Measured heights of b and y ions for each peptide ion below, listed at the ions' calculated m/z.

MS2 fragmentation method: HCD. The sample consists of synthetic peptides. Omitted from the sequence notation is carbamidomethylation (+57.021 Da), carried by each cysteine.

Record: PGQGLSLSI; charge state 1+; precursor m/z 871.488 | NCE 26
219.134 3 y2
283.140 54 b3
332.218 2 y3
340.162 32 b4
419.250 2 y4
453.246 100 b5
532.334 3 y5
540.278 57 b6
589.356 8 y6
653.362 85 b7
717.414 15 y7
740.394 67 b8
774.436 8 y8

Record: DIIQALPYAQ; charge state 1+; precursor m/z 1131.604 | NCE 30
147.076 10 y1
218.114 29 y2
229.118 13 b2
342.202 18 b3
381.177 9 y3
470.261 22 b4
478.230 100 y4
541.298 79 b5
591.314 13 y5
654.382 7 b6

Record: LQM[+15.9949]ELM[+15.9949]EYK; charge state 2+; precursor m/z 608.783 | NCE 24
147.113 10 y1
242.150 70 b2
310.176 14 y2
389.185 8 b3
439.219 7 y3
488.212 8 y7^2
518.228 6 b4
552.241 43 y8^2
586.254 12 y4
631.312 3 b5
699.338 11 y5
778.347 3 b6
828.381 22 y6
907.390 4 b7
975.416 100 y7
1070.453 4 b8
1103.475 3 y8

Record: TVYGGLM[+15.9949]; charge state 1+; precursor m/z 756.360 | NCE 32
166.053 100 y1
201.123 18 b2
279.137 48 y2
336.159 25 y3
364.187 3 b3
393.180 45 y4
421.208 2 b4
478.230 7 b5
556.244 56 y5
591.314 4 b6
655.312 1 y6

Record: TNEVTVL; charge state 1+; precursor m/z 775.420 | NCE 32
216.098 43 b2
231.170 5 y2
332.218 2 y3
345.140 100 b3
431.286 1 y4
444.209 20 b4
545.257 13 b5
644.325 3 b6

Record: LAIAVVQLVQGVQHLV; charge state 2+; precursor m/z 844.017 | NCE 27
185.128 42 b2
298.213 69 b3
368.229 33 y3
369.250 91 b4
468.318 86 b5
496.288 28 y4
567.386 36 b6
652.378 83 y6
695.445 44 b7
728.935 11 b14^2
780.436 45 y7
808.529 45 b8
879.505 78 y8
907.598 22 b9
992.589 70 y9
1035.656 7 b10
1120.647 61 y10
1219.716 100 y11
1318.784 32 y12
1319.805 20 b13
1389.821 28 y13

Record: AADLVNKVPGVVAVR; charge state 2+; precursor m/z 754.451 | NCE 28
175.119 4 y1
258.108 21 b3
371.193 29 b4
470.261 18 b5
519.825 4 y10^2
569.359 4 y11^2
584.304 4 b6
625.901 11 y12^2
683.414 7 y13^2
697.436 100 y7
712.399 7 b7
796.504 39 y8
811.467 32 b8
924.599 14 y9
1038.642 36 y10
1137.710 11 y11

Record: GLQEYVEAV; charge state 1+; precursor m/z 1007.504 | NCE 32
118.086 9 y1
171.113 30 b2
189.123 6 y2
299.171 84 b3
318.166 9 y3
428.214 100 b4
580.298 4 y5
591.277 54 b5
690.346 29 b6
709.340 2 y6
819.388 13 b7
890.425 6 b8

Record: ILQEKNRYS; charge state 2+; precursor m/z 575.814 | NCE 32
227.175 13 b2
355.234 9 b3
441.761 16 b7^2
462.730 25 y7^2
519.272 62 y8^2
539.257 16 y4
667.352 30 y5
796.395 74 y6
924.453 100 y7
1037.537 10 y8

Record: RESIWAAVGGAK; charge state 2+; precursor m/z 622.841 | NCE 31
147.113 77 y1
218.150 30 y2
275.171 32 y3
286.151 6 b2
332.193 100 y4
372.195 15 b6^2
407.714 27 b7^2
431.261 38 y5
457.248 10 b8^2
485.759 10 b9^2
486.267 17 b4
502.298 21 y6
514.270 4 b10^2
573.336 14 y7
672.346 18 b5
743.383 37 b6
759.415 10 y8
814.421 75 b7
913.489 53 b8
959.531 8 y10
970.510 24 b9
1027.532 37 b10
1088.573 6 y11
1098.569 46 b11

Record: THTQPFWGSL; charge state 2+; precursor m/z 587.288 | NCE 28
110.071 1 imm(H)
132.102 63 y1
219.134 79 y2
239.114 38 b2
276.155 27 y3
283.140 6 b5^2
340.162 12 b3
356.674 7 b6^2
449.714 18 b7^2
462.235 30 y4
468.220 80 b4
478.225 26 b8^2
521.741 7 b9^2
565.273 9 b5
609.303 4 y5
706.356 33 y6
712.341 100 b6
898.421 48 b7
955.442 58 b8
1042.474 28 b9

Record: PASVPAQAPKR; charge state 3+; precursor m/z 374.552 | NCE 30
169.097 25 b2
175.119 43 y1
200.637 9 y3^2
236.156 4 y4^2
256.129 12 b3
300.185 3 y5^2
303.214 6 y2
335.703 4 y6^2
355.198 46 b4
384.230 100 y7^2
400.267 48 y3
433.764 4 y8^2
471.304 40 y4
477.280 2 y9^2
523.287 6 b6
599.362 38 y5
651.346 2 b7
670.399 21 y6
767.452 57 y7
866.521 1 y8

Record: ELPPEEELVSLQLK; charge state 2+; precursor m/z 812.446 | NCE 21
243.134 2 b2
588.372 2 y5
691.382 100 y12^2
1284.705 2 y11
1381.757 2 y12

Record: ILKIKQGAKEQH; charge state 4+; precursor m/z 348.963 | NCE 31
156.077 100 y1
271.140 4 y4^2
284.135 8 y2
306.659 2 y5^2
335.169 8 y6^2
355.270 7 b3
389.560 28 y10^3
399.199 6 y7^2
413.178 8 y3
427.254 42 y11^3
463.246 61 y8^2
519.788 63 y9^2
541.273 12 y4
583.836 39 y10^2
612.310 7 y5
669.331 25 y6
797.390 9 y7
925.485 6 y8